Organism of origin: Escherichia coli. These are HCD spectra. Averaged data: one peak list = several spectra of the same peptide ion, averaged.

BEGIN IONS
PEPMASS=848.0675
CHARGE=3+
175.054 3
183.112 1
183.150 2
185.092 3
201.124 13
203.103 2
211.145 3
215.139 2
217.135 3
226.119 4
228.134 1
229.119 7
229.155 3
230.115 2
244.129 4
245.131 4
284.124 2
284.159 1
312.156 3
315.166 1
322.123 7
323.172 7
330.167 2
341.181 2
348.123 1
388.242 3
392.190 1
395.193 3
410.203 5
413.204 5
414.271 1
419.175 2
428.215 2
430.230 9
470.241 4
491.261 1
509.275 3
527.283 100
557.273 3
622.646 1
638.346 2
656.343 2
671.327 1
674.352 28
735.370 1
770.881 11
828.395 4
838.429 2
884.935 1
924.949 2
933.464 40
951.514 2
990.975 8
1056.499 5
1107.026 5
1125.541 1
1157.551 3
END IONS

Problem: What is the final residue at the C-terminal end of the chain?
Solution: Arginine (R).

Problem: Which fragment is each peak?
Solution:
* 201.124 = a2+
* 229.119 = b2+
* 312.156 = b3-H2O+
* 330.167 = b3+
* 348.123 = int(TMD)
* 388.242 = y3+
* 413.204 = b4-H2O+
* 428.215 = int(LDAQ)
* 671.327 = y11++
* 770.881 = y13++
* 828.395 = y14++
* 884.935 = y15++
* 924.949 = y16-NH3++
* 933.464 = y16++
* 990.975 = y17++
* 1056.499 = y18++
* 1107.026 = y19++
* 1125.541 = y9-NH3+
* 1157.551 = y20++

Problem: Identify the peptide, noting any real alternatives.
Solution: DLTTMDPLDAQAQYSELFDRGR
Est. probability: 99%
Next best: n/a

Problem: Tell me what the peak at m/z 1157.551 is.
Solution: m/z 1157.551 is identified as y20++, representing the last 20 residues (TTMDPLDAQAQYSELFDRGR), charge 2+.

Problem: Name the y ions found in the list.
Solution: y3, y11, y13, y14, y15, y16, y17, y18, y19 and y20.